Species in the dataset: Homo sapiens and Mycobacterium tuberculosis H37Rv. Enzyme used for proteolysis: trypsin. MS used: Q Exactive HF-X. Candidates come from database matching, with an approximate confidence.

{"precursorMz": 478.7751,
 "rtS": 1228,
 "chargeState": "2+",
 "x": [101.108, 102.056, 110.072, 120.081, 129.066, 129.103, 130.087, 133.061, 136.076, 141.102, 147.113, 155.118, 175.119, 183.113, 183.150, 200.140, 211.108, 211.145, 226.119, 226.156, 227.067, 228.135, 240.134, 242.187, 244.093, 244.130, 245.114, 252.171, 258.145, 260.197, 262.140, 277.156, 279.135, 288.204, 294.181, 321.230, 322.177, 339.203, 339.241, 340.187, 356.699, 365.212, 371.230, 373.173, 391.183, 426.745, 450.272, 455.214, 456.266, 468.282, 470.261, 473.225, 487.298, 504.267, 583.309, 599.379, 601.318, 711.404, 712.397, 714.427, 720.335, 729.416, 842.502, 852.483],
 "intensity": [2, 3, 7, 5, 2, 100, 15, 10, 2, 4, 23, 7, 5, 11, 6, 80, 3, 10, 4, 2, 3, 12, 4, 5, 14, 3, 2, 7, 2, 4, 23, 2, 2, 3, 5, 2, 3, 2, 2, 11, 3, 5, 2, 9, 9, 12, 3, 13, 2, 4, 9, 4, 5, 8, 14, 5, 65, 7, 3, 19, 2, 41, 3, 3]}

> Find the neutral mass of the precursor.
955.536 Da, which is the difference m/z − 1.00728 multiplied by 2.

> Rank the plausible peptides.
#1 NIKPLEDK: firm, 99%

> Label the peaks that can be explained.
y1-H2O at 129.103, a2 at 200.140, y5 at 601.318, y6 at 729.416, y2 at 262.140, y1 at 147.113, y1-NH3 at 130.087, y5-H2O at 583.309, int. PLED at 455.214, b2 at 228.135, int. PLE at 340.187, int. PL at 211.145, y3 at 391.183, prec-NH3^2 at 470.261, y3-H2O at 373.173, y4 at 504.267, y6-H2O at 711.404, int. PL-CO at 183.150, y6^2 at 365.212, int. IK at 242.187, int. KPLE at 468.282, int. PLE-H2O at 322.177, y2-H2O at 244.130, y7 at 842.502, y6-NH3^2 at 356.699, immonium E at 102.056, b2-NH3 at 211.108, int. IKP at 339.241, y2-NH3 at 245.114, immonium K at 101.108, int. KP at 226.156, b3-NH3 at 339.203